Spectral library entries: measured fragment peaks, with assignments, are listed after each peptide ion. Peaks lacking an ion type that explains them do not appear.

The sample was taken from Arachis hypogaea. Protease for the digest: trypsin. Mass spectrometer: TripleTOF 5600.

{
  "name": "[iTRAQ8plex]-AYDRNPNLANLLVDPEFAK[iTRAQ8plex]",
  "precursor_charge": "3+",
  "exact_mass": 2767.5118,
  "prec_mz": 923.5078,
  "peak_list": [[136.075, 13, "immonium Y"], [305.210, 27, "intact tag"], [376.250, 24, "b1"], [451.311, 74, "y1"], [522.347, 15, "y2"], [568.289, 26, "b7^2"], [660.352, 26, "b9^2"], [669.423, 21, "y3"], [830.460, 22, "b12^2"], [895.516, 61, "y5"], [937.519, 14, "b14^2"], [1319.700, 10, "b9"], [1433.743, 100, "b10"], [1518.830, 16, "a11"], [1546.826, 40, "b11"], [1758.993, 18, "b13"]]
}
Estimated probability: 0.99

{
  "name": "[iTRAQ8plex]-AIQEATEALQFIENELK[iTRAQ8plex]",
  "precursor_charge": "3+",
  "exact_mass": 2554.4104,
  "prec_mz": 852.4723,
  "peak_list": [[376.250, 89, "b1"], [442.227, 28, "IQEA internal"], [451.314, 100, "y1"], [489.326, 36, "b2"], [564.410, 41, "y2"], [617.394, 68, "b3"], [746.430, 89, "b4"], [817.465, 62, "b5"], [936.517, 49, "y5"], [1047.569, 80, "b7"], [1049.599, 28, "y6"], [1118.612, 46, "b8"], [1231.690, 46, "b9"]]
}
Estimated probability: 0.99

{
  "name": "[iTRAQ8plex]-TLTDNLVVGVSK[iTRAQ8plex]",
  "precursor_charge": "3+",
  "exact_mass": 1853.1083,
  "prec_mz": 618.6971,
  "peak_list": [[451.319, 100, "y1"], [520.335, 19, "y2-H2O"], [538.348, 83, "y2"], [694.432, 24, "y4"], [793.498, 33, "y5"], [849.462, 58, "b5"], [962.547, 53, "b6"], [1061.613, 28, "b7"]]
}
Estimated probability: 0.99

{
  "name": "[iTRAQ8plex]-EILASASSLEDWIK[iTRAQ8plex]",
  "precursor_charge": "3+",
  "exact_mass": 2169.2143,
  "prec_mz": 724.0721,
  "peak_list": [[159.090, 19, "immonium W"], [451.318, 100, "y1"], [547.332, 10, "b2"], [564.393, 10, "y2"], [660.428, 17, "b3"], [731.448, 13, "b4"], [750.488, 7, "y3"], [800.482, 7, "b5-H2O"], [865.526, 12, "y4"], [976.564, 13, "b7"], [994.534, 9, "y5"], [1194.664, 7, "y7"], [1420.742, 11, "b11"]]
}
Estimated probability: 0.98

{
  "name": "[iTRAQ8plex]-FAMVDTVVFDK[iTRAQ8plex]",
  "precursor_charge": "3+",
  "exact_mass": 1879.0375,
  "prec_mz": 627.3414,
  "peak_list": [[104.055, 27, "immonium M"], [305.213, 24, "intact tag"], [451.319, 81, "y1"], [452.292, 50, "b1"], [495.319, 24, "a2"], [523.318, 100, "b2"], [549.326, 19, "y2-NH3"], [566.342, 73, "y2"], [654.352, 62, "b3"], [713.424, 19, "y3"], [753.435, 34, "b4"], [812.493, 35, "y4"], [969.519, 19, "b6"]]
}
Estimated probability: 0.99

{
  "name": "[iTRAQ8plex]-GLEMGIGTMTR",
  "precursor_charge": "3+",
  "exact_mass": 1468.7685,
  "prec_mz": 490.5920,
  "peak_list": [[104.052, 23, "immonium M"], [175.116, 35, "y1"], [259.141, 19, "y2-NH3"], [305.208, 55, "intact tag"], [362.232, 100, "b1"], [368.194, 69, "y7^2"], [447.317, 34, "a2"], [475.306, 36, "b2"], [547.258, 14, "y5-H2O"], [565.268, 70, "y5"], [576.357, 22, "a3"], [604.359, 56, "b3"], [678.352, 16, "y6"], [717.370, 12, "y7-H2O"], [735.365, 30, "y7"], [735.390, 31, "b4"], [792.409, 25, "b5"]]
}
Estimated probability: 0.99